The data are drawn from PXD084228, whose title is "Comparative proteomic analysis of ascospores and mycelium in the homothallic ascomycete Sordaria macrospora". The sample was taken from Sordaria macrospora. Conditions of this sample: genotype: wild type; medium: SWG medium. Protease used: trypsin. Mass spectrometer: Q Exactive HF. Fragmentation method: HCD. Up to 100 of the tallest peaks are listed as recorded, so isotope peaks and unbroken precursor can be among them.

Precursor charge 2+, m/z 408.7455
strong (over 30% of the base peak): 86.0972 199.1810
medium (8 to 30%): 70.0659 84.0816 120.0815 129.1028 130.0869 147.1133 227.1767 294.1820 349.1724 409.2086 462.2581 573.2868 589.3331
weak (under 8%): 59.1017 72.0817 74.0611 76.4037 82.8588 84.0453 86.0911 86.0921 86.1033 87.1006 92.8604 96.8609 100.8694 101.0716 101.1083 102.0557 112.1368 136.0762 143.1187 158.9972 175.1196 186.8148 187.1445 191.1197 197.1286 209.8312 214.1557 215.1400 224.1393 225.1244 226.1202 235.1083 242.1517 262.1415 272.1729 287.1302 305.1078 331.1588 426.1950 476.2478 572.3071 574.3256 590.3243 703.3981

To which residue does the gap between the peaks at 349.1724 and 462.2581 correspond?
The gap comes to 113.0857. The residue that fits is leucine or isoleucine (L/I), residue mass 113.0841.

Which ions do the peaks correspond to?
84.05	imm. Q-17
84.08	imm. K-17
86.10	imm. L/I
87.10	imm. L/I iso1
101.07	imm. Q
101.11	imm. K
129.10	y1-18
130.09	y1-17
147.11	y1
199.18	a2
214.16	internal-LQ-28
227.18	b2
242.15	internal-LQ
262.14	y2
331.16	y3-18
349.17	y3
462.26	y4
572.31	y5-18
573.29	y5-17
590.32	y5
703.40	y6

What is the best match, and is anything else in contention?
#1 LLQLSDK (99%)

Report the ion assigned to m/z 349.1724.
Peak m/z 349.1724 -> y3: the last 3 residues (SDK), charge 1+.

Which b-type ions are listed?
b2.

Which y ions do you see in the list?
y1, y2, y3, y4, y5 and y6.